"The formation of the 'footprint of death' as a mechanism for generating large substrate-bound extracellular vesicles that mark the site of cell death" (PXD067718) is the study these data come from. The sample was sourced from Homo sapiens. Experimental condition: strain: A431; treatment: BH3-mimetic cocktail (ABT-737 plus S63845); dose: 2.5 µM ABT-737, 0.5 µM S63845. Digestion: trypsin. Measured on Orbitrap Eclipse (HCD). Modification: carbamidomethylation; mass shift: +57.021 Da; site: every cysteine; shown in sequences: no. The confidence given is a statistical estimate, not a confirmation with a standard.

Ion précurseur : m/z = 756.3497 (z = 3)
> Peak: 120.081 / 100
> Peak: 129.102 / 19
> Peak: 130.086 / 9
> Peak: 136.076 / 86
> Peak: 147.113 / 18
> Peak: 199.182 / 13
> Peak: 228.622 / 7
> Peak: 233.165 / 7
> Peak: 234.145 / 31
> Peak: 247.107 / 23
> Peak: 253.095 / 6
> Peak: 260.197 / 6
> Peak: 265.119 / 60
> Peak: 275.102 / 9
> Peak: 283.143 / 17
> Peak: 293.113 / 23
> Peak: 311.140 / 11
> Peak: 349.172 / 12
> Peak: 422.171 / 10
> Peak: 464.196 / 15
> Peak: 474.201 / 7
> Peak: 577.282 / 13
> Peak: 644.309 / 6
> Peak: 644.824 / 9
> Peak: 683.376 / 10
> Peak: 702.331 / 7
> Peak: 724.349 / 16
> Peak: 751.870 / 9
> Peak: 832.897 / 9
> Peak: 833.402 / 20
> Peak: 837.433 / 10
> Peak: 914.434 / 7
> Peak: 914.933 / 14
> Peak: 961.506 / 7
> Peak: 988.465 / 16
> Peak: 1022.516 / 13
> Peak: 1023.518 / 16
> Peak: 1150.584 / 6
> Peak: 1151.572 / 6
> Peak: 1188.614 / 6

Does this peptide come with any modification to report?
No modifications to list.

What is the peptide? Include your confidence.
EYFYYVDHQGQLFLDDSK
Match probability: 0.99
Close rivals: none

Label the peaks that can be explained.
147.113 -> y1; 234.145 -> y2; 349.172 -> y3; 464.196 -> y4; 577.282 -> y5; 724.349 -> y6; 837.433 -> y7; 1022.516 -> y9; 1150.584 -> y10; 832.897 -> y14^2; 914.434 -> y15^2; 293.113 -> b2; 129.102 -> y1-18; 130.086 -> y1-17; 275.102 -> b2-18; 422.171 -> b3-18; 265.119 -> a2; 253.095 -> int(DH); 283.143 -> int(YF-28); 311.140 -> int(YF); 474.201 -> int(YFY); 120.081 -> immonium F; 136.076 -> immonium Y; 914.933 -> y15^2 iso1; 1023.518 -> y9 iso1

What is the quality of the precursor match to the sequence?
Using the theoretical m/z of 756.3479, one obtains an error of +2.4 ppm.